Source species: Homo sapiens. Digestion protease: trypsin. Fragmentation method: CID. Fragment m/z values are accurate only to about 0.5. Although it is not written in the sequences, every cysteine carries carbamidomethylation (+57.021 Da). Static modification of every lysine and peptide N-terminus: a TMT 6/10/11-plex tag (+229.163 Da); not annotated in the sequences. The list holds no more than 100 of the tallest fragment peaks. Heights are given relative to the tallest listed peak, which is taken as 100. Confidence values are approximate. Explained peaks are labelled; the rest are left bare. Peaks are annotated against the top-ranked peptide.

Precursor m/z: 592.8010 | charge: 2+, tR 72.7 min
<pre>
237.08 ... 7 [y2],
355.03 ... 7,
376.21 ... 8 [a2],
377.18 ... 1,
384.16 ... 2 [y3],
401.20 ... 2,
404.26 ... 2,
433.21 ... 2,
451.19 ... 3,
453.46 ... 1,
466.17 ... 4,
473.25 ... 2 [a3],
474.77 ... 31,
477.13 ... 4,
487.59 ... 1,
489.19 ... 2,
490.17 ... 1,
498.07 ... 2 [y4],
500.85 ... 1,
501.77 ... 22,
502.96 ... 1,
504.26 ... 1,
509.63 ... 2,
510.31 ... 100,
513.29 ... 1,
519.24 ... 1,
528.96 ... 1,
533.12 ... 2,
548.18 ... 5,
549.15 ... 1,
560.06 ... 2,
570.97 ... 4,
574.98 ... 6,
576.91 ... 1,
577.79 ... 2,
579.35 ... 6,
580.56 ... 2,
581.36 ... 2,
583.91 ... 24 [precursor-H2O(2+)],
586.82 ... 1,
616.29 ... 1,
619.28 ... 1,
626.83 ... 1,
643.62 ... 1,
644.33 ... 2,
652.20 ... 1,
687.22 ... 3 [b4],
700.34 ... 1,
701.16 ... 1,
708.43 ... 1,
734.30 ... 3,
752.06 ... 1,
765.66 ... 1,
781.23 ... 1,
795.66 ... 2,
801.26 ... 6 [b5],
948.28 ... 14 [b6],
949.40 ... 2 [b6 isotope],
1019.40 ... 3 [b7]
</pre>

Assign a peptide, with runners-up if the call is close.
SSPWNFAF - 99%